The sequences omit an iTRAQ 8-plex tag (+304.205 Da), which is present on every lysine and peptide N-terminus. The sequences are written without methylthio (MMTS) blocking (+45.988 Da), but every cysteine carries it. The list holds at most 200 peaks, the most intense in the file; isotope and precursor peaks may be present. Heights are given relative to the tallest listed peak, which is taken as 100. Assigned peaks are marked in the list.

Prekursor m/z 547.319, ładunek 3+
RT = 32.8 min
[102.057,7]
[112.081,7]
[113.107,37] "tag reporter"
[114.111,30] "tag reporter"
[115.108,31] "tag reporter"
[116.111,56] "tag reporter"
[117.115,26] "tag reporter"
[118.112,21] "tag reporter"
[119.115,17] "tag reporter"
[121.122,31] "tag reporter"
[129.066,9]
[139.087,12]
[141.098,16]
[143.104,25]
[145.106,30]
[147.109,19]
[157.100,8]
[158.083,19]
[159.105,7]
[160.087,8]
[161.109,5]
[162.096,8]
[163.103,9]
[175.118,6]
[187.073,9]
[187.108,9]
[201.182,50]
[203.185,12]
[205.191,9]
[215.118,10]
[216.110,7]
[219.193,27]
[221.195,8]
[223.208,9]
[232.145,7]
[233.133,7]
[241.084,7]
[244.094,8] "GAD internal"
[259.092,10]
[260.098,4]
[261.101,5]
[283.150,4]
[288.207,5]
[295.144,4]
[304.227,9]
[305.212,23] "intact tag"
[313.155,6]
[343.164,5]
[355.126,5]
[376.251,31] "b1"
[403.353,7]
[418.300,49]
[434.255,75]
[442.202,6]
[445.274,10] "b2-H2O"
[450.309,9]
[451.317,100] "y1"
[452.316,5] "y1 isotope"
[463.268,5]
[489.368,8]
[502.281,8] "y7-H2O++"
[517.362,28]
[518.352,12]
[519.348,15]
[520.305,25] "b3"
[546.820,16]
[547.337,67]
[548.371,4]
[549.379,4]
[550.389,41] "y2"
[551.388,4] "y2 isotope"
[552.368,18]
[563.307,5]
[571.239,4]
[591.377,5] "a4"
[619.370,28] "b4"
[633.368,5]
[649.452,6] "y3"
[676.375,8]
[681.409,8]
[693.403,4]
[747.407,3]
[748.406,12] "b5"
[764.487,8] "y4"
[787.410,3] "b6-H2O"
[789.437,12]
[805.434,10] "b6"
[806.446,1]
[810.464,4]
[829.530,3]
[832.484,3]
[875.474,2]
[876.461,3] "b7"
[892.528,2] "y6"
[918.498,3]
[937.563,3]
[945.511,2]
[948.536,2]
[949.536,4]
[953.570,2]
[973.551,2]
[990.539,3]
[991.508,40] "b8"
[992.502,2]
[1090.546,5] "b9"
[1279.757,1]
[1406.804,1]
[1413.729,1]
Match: ASGVEGADVVK (0.99)
Formula: C57[13C]14H122N18[15N]2O23 | Calculated monoisotopic mass: 1638.9402 Da | Intensity explained: 43% | Backbone bonds with an ion: 9 of 10 | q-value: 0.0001 | Protein match: Hexokinase-1 (HK1, P19367) | Protein positions: 177-187 | Organism: Homo sapiens | Observed mass: 1638.935 Da

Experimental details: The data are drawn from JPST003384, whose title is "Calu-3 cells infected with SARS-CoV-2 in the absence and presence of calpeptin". The origin of the sample is Homo sapiens. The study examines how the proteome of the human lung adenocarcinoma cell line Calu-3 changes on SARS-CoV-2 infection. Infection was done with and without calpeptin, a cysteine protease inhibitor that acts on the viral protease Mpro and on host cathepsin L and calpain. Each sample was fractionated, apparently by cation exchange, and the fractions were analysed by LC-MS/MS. Sample details: strain: Calu-3; material: cells. Peptides were produced with trypsin as the protease. Acquisition was done on TripleTOF 5600.